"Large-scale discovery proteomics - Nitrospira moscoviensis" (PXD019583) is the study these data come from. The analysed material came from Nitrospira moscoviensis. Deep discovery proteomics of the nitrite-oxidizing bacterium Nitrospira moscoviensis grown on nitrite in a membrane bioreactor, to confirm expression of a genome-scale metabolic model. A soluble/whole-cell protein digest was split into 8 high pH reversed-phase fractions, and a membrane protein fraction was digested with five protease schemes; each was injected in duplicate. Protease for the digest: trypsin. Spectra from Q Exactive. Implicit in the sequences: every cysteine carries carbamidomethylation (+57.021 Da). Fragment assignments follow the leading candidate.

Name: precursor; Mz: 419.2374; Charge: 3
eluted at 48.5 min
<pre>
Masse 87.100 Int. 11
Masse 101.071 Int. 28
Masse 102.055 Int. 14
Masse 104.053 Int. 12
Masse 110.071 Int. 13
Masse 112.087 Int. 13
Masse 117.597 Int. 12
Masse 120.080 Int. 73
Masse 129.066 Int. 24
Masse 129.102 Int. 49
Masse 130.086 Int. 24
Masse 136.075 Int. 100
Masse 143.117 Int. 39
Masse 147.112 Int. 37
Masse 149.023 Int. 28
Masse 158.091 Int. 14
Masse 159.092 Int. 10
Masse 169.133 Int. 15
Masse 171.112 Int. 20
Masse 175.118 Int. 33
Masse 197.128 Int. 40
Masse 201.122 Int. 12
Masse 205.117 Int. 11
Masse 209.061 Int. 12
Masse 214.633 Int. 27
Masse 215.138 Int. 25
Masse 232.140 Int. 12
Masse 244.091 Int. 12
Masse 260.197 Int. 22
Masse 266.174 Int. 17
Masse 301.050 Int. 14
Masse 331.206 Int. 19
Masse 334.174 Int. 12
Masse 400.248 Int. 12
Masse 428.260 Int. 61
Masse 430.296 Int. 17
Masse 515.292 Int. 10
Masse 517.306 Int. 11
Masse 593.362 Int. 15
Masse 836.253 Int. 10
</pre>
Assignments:
m/z 101.071: imm Q
m/z 112.087: imm R-NH3
m/z 143.117: a2
m/z 158.091: y1-NH3
m/z 171.112: b2
m/z 175.118: y1
m/z 214.633: y4^2+
m/z 232.140: y2
m/z 331.206: y3
m/z 428.260: y4
m/z 515.292: y5
Ranking: {"AVQTLDISPVGR": "99%"}
Precursor error: -2.2 ppm; Bond coverage: 6 of 11; Source protein: Putative NiFe hydrogenase large subunit (NITMOv2_1640, A0A088NAA0); Residues: 2-13; Observed mass: 1254.690 Da; Order not shown by the fragments: A1-V2, Q3-I7